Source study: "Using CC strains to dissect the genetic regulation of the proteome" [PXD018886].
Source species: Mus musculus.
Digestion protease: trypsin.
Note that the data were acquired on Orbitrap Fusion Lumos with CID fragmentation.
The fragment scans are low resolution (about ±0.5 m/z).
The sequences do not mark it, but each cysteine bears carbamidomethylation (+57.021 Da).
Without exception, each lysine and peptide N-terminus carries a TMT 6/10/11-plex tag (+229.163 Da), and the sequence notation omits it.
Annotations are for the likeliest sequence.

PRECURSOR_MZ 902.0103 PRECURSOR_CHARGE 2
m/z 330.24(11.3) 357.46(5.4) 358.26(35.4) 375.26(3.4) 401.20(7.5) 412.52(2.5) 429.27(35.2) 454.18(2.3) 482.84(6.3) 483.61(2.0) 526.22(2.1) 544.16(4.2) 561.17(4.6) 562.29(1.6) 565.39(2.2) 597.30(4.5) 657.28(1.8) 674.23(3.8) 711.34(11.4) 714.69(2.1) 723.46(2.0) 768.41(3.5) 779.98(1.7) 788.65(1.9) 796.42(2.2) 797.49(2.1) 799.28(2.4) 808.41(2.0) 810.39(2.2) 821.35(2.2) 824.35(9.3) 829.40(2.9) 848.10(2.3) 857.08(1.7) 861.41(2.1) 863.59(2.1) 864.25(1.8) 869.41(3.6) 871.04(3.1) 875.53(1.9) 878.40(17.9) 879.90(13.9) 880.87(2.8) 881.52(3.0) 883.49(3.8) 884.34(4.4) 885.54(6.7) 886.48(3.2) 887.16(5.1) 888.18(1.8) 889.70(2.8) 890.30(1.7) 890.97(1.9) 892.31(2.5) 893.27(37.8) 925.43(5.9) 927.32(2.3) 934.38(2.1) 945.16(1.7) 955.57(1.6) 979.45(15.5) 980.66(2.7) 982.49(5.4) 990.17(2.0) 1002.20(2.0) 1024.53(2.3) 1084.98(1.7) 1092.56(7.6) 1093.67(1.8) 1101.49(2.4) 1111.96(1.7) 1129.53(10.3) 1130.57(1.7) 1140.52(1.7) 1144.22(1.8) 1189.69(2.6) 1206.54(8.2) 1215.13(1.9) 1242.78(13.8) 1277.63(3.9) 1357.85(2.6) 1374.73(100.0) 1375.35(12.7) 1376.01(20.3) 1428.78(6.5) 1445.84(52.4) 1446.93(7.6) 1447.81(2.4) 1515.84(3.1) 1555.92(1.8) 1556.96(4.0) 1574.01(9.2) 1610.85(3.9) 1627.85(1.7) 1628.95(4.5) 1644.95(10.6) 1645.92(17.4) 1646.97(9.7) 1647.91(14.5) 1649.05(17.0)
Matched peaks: 375.26 = y3 +SLR, 561.17 = y4 +W, 674.23 = y5 +L, 821.35 = y6 +F, 878.40 = y7 +G, 979.45 = y8 +T, 1092.56 = y9 +L, 1206.54 = y10 +N, 1277.63 = y11 +A, 1374.73 = y12 +P, 1445.84 = y13 +A, 723.46 = y13++, 358.26 = b1 +Q, 429.27 = b2 +A, 526.22 = b3 +P, 597.30 = b4 +A, 711.34 = b5 +N, 824.35 = b6 +L, 925.43 = b7 +T, 982.49 = b8 +G, 1129.53 = b9 +F, 1242.78 = b10 +L, 1428.78 = b11 +W, 1515.84 = b12 +S, 1628.95 = b13 +L, 544.16 = y4-NH3, 861.41 = y7-NH3, 1610.85 = b13-H2O, 330.24 = a1, 401.20 = a2, 796.42 = a6, 893.27 = p-H2O++, 562.29 = y4 isotope, 1093.67 = y9 isotope, 1130.57 = b9 isotope, 1446.93 = y13 isotope
Possible sequences: {"QAPANLTGFLWSLR": 0.99}
Formula: C81[13C]4H132N21[15N]O21 | Theoretical neutral mass: 1802.0042 Da | Cleavages seen: 13 of 13 | Source protein: Solute carrier organic anion transporter family member 1B2 (Slco1b2, Q9JJL3) | Species: Mus musculus